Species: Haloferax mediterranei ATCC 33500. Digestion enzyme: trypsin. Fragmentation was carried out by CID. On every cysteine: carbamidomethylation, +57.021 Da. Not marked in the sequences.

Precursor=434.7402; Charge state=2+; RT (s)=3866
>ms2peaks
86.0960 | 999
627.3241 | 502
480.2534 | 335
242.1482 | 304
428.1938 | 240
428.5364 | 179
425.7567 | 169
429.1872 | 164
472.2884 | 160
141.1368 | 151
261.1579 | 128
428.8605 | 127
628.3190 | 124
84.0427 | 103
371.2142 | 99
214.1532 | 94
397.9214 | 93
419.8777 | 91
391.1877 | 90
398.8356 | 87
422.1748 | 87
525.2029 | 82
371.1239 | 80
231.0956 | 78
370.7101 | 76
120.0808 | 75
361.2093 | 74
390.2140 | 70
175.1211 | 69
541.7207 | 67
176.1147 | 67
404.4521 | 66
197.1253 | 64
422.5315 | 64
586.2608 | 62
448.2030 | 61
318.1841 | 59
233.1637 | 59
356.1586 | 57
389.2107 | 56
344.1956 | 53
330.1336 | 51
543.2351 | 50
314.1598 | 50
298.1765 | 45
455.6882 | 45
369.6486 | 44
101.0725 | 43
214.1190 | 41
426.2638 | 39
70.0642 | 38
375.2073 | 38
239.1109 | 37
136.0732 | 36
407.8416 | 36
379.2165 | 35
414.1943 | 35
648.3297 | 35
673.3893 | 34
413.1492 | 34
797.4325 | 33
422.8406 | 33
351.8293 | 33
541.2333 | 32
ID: AGIFGFTR
Estimated confidence: very likely
Elemental formula: C41H61N11O10 | Calculated monoisotopic mass: 867.4603 Da | Matched intensity: 46% | Cleavages seen: 5 of 7 | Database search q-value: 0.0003 | From protein: 3-ketoacyl-ACP reductase (phaB1, I3R434) | Order taken from the database: G5-T7
Explained peaks: y1 at 175.1211, y4 at 480.2534, y5 at 627.3241, y5^2 at 314.1598, y6^2 at 370.7101, y7 at 797.4325, b3 at 242.1482, b4 at 389.2107, y7-H2O^2 at 390.2140, b4-H2O at 371.2142, a2 at 101.0725, a3 at 214.1532, int. IF-CO at 233.1637, int. IF at 261.1579, imm. L/I at 86.0960, imm. F at 120.0808